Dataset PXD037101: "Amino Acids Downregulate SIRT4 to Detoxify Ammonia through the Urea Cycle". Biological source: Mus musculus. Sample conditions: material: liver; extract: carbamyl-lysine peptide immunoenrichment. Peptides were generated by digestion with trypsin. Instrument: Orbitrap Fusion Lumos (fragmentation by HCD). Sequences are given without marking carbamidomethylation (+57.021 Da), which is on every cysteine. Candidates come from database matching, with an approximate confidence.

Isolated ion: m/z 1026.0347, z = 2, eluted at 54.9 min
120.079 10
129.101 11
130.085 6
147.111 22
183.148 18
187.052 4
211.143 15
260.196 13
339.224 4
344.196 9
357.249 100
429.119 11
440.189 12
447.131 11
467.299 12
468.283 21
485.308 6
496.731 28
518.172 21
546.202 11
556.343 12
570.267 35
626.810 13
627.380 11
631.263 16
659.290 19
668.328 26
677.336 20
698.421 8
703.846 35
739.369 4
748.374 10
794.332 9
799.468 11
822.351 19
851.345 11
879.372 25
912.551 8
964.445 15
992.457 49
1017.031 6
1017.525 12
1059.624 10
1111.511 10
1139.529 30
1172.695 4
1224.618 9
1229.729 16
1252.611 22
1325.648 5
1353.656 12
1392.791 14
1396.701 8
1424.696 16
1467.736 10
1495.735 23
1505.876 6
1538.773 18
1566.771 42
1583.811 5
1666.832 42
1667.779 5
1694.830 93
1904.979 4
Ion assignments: y1 +K at 147.111 | y2 +L at 260.196 | y3 +P at 357.249 | y4 +Q at 485.308 | y5 +A at 556.343 | y6 +A at 627.380 | y7 +A at 698.421 | y8 +T at 799.468 | y9 +L at 912.551 | y10 +F at 1059.624 | y11 +L at 1172.695 | y12 +G at 1229.729 | y13 +Y at 1392.791 | y14 +L at 1505.876 | b7 at 546.202 | b8 +L at 659.290 | b9 +Y at 822.351 | b10 +G at 879.372 | b11 +L at 992.457 | b12 +F at 1139.529 | b13 +L at 1252.611 | b14 +T at 1353.656 | b15 +A at 1424.696 | b16 +A at 1495.735 | b17 +A at 1566.771 | b18 +Q at 1694.830 | b20 +PL at 1904.979 | y1-NH3 at 130.085 | y4-H2O at 467.299 | y4-NH3 at 468.283 | b2-H2O at 187.052 | a13 at 1224.618 | a15 at 1396.701 | a16 at 1467.736 | a17 at 1538.773 | a18 at 1666.832 | precursor-H2O++ at 1017.031 | precursor-NH3++ at 1017.525 | internal PL-CO at 183.148 | internal PL at 211.143 | F immonium at 120.079
Peptide: M(+15.99)GGS(-18.01)SGALYGLFLTAAAQPLK, probability 0.45; or M(+15.99)GGSS(-18.01)GALYGLFLTAAAQPLK, probability 0.45
Observed mass: 2050.055 Da